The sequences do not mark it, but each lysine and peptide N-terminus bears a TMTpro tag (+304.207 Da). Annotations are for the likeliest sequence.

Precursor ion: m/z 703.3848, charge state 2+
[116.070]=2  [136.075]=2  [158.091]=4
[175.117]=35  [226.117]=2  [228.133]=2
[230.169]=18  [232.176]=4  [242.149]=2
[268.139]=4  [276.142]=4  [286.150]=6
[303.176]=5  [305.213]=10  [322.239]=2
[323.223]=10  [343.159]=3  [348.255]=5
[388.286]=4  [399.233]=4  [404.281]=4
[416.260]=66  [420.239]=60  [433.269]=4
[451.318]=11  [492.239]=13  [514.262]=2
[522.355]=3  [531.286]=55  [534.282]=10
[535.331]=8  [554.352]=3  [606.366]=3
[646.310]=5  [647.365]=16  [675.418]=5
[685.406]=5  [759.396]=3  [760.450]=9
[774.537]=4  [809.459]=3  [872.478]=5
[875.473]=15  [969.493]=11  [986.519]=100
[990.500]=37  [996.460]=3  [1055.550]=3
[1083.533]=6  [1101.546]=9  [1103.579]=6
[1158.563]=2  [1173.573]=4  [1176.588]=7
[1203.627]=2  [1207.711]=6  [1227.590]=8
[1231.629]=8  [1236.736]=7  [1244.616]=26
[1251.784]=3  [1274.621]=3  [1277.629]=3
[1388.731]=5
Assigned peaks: 175.117 = y(1) +R; 303.176 = y(2) +Q; 416.260 = y(3) +L; 531.286 = y(4) +D; 646.310 = y(5) +D; 759.396 = y(6) +I; 872.478 = y(7) +L; 986.519 = y(8) +N; 420.239 = b(1) +D; 534.282 = b(2) +N; 647.365 = b(3) +L; 760.450 = b(4) +I; 875.473 = b(5) +D; 990.500 = b(6) +D; 1103.579 = b(7) +L; 158.091 = y(1)-NH3; 286.150 = y(2)-NH3; 399.233 = y(3)-NH3; 514.262 = y(4)-NH3; 969.493 = y(8)-NH3; 228.133 = int(NL); 242.149 = int(LQ); 305.213 = whole tag
Matches: {"DNLIDDLQR": "99%"}
PTMs: only the fixed ones
Monoisotopic mass: 1404.7533 Da
Mass error: +1.2 ppm
Bonds covered: 8 of 8

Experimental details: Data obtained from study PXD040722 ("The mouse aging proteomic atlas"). Source species: Mus musculus. Sample details: strain: C57BL/6J; genotype: wild type; mixed in run: ages 6, 15, 24 and 30 months. Digestion enzyme: trypsin. Spectra were acquired on Orbitrap Fusion Lumos.